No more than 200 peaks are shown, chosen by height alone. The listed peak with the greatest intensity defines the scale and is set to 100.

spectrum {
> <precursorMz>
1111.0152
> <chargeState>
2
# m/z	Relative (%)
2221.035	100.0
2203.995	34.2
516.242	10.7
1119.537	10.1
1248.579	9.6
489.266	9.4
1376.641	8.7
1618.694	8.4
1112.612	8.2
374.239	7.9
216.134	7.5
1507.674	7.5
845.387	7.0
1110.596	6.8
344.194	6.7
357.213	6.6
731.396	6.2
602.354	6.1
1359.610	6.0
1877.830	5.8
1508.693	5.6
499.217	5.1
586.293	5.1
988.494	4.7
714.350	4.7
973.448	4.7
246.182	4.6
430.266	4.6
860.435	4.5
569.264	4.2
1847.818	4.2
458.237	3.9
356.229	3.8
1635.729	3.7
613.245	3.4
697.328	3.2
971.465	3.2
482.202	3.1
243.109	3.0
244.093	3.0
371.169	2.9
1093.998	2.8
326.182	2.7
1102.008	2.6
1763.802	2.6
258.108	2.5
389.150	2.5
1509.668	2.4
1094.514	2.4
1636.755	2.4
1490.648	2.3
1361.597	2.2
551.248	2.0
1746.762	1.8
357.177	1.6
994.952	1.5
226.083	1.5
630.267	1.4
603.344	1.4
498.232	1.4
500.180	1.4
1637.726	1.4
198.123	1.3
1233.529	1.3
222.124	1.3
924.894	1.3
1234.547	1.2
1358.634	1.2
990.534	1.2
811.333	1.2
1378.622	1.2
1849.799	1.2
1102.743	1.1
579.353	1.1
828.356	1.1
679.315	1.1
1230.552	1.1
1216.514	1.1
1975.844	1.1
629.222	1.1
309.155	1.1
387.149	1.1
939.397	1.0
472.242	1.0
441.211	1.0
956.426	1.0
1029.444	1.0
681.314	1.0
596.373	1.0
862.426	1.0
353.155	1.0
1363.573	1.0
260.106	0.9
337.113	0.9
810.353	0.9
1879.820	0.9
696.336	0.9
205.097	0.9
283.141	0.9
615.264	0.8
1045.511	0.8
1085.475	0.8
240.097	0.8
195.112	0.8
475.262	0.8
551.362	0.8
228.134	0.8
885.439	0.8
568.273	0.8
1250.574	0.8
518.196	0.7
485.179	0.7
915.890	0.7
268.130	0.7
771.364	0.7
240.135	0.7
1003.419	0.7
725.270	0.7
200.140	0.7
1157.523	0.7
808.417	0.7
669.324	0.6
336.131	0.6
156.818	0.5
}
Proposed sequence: SKQNQQMQEMQEELDQVK
Posterior probability: 99%
Elemental formula: C89H149N27O35S2
Theoretical neutral mass: 2220.0151 Da
Share of listed intensity explained: 70%
Species: Nematostella vectensis
Assigned peaks:
198.123 → b2-H2O
200.140 → int QV-CO
216.134 → b2
228.134 → int QV
240.097 → int QE-H2O
243.109 → int QN
244.093 → int DQ
246.182 → y2
258.108 → int QE
260.106 → int QM
326.182 → b3-H2O
344.194 → b3
356.229 → y3-H2O
357.177 → int LDQ
357.213 → y3-NH3
371.169 → int QNQ
374.239 → y3
387.149 → int QEE
389.150 → int MQE
441.211 → b4-NH3
458.237 → b4
472.242 → y4-NH3
489.266 → y4
568.273 → b5-H2O
569.264 → b5-NH3
586.293 → b5
602.354 → y5
696.336 → b6-H2O
697.328 → b6-NH3
714.350 → b6
731.396 → y6
810.353 → b13 2+
828.356 → b7-NH3
845.387 → b7
860.435 → y7
915.890 → b15-NH3 2+
956.426 → b8-NH3
971.465 → y8-NH3
973.448 → b8
988.494 → y8
994.952 → y16-NH3 2+
1029.444 → b17-NH3 2+
1085.475 → b9-NH3
1102.008 → parent-H2O 2+
1119.537 → y9
1216.514 → b10-NH3
1230.552 → y10-H2O
1233.529 → b10
1248.579 → y10
1358.634 → y11-H2O
1359.610 → y11-NH3
1361.597 → b11
1376.641 → y11
1490.648 → b12
1507.674 → y12
1618.694 → y13-NH3
1635.729 → y13
1746.762 → y14-NH3
1763.802 → y14
1847.818 → b15
1877.830 → y15
1975.844 → b16
2221.035 → parent

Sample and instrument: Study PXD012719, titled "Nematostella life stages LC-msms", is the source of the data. Sample from Nematostella vectensis. Proteins were cut into peptides with trypsin. These spectra were measured on Q Exactive. Multiply charged fragments may be listed at their singly charged m/z, since the data were charge-deconvoluted.